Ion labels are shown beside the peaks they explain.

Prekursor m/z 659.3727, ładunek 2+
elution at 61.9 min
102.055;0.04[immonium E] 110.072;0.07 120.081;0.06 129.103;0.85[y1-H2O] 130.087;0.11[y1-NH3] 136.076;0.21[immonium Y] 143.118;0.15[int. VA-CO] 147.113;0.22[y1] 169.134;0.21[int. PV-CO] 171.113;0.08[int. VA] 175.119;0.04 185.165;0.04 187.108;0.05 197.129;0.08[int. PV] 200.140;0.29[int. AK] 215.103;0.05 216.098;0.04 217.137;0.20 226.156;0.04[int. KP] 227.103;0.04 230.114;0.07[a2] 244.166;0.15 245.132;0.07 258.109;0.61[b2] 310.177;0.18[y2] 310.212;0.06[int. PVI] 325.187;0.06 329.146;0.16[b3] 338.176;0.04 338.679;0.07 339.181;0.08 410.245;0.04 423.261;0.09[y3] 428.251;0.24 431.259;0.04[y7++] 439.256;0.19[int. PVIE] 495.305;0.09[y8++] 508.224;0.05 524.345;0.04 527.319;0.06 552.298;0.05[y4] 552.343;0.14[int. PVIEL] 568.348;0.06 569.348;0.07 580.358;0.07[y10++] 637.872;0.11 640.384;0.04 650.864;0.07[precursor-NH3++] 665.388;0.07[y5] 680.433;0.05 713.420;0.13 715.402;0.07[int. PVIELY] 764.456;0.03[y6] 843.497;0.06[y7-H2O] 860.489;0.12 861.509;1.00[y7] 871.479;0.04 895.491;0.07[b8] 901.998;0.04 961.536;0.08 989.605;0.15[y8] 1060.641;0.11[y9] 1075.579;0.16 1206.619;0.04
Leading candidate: (+43.01)-DVAKPVIELYK
Est. probability: 0.99
Alternatives: nothing close
Modifications: carbamylation on the N-terminus | Molecular formula: C61H100N14O18 | Precursor error: -2.4 ppm | Intensity explained: 70% | Bond coverage: 10 of 10 | Protein match: Adenylate kinase 4, mitochondrial (AK4, P27144) | Location: 176-186 | Organism: Homo sapiens

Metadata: Sample species: Homo sapiens. enzyme=trypsin. Peptide fragmentation: HCD.